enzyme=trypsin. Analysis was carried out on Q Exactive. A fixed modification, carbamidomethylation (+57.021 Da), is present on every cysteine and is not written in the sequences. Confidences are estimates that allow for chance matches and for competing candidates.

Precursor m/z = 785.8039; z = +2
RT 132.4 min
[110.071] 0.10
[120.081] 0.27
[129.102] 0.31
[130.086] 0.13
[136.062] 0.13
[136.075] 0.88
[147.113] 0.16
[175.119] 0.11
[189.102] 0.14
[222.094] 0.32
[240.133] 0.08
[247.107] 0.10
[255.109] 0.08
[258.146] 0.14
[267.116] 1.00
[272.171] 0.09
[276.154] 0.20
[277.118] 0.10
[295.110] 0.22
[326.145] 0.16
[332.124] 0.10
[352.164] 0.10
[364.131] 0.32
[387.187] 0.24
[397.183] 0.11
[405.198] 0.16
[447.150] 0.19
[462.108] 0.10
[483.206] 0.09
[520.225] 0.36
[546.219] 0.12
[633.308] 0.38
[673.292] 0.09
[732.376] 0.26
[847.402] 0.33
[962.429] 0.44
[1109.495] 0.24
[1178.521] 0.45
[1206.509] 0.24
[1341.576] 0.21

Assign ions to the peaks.
120.081,immonium F
129.102,y(1)-18
130.086,y(1)-17
136.075,immonium Y
147.113,y(1)
258.146,y(2)-18
267.116,a(2)
276.154,y(2)
295.110,b(2)
364.131,b(3)-98
387.187,y(3)-18
405.198,y(3)
462.108,b(3)
520.225,y(4)
633.308,y(5)
732.376,y(6)
847.402,y(7)
962.429,y(8)
1109.495,y(9)
1178.521,y(10)-98
1341.576,y(11)-98

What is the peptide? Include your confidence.
MYS[Phospho]FDDVLDEEK
Posterior probability: 99%
Competing matches: none

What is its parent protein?
LIM domain 7 (LMO7, A0A5F8A9E0, Macaca mulatta), residues 914 to 925; it is shared, with other genes numbering 1.

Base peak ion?
The ion a(2) gives the peak at m/z 267.116; it corresponds to the first 2 residues (MY), charge 1+, minus CO.

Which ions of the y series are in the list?
y1, y2, y3, y4, y5, y6, y7, y8 and y9.